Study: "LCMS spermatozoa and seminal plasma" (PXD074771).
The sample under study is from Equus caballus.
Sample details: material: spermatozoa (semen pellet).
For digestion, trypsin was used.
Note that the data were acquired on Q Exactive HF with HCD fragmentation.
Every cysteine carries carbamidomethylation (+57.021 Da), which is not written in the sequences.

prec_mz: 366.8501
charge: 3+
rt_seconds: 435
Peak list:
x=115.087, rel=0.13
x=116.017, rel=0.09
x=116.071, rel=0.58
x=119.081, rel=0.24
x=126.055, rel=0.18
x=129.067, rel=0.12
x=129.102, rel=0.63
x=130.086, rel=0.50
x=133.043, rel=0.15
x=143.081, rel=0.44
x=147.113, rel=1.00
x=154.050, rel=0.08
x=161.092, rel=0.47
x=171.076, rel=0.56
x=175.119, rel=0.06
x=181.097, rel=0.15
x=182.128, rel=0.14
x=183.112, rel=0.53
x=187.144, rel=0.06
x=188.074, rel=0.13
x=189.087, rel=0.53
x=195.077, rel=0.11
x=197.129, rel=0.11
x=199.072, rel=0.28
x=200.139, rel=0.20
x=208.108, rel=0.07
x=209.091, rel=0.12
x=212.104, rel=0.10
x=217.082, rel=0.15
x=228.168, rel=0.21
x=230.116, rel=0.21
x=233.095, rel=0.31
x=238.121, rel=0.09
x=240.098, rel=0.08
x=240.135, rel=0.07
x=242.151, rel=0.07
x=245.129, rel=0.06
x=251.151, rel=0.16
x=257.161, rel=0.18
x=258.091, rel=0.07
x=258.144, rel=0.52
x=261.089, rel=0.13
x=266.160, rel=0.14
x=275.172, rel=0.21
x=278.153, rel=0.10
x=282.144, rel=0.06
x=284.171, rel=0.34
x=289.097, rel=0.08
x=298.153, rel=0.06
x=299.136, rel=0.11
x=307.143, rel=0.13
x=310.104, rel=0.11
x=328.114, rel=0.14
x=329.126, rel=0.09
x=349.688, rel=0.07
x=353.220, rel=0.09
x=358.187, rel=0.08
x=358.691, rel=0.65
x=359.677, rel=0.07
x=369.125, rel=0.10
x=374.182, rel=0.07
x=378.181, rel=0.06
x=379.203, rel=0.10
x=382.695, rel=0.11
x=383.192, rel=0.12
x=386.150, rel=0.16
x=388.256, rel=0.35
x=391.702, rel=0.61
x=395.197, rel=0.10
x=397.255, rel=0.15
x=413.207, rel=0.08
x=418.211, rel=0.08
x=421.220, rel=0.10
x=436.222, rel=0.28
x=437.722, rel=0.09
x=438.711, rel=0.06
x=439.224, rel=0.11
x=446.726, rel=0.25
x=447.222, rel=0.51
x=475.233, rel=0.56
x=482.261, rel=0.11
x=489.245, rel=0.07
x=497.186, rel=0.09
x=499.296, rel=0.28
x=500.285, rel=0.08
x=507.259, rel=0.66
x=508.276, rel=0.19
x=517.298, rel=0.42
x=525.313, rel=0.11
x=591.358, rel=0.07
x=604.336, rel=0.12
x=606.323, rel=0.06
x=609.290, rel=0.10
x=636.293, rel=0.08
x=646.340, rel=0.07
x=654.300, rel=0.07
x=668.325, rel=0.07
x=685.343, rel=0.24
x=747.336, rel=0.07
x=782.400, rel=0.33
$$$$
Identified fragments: 147.113 = y1, 284.171 = y2, 397.255 = y3, 525.313 = y4, 685.343 = y5, 782.400 = y6, 391.702 = y6 2+, 189.087 = b2, 129.102 = y1-H2O, 130.086 = y1-NH3, 266.160 = y2-H2O, 383.192 = y6-NH3 2+, 447.222 = y7-NH3 2+, 171.076 = b2-H2O, 299.136 = b3-H2O, 161.092 = a2, 386.150 = int(QPC), 636.293 = int(PCQLH), 133.043 = imm(C(cam))
Rank 1: STQPCQLHK
Estimated probability: 99%
Also possible: n/a
Modifications: only the fixed ones
Formula: C45H75N15O15S
Calculated mass: 1097.5288 Da
Mass error: -0.3 ppm
Matched intensity: 34%
From protein: NPC intracellular cholesterol transporter 2 (NPC2, F7CIW5)
Measured neutral mass: 1097.528 Da
Order taken from the database: S1-T2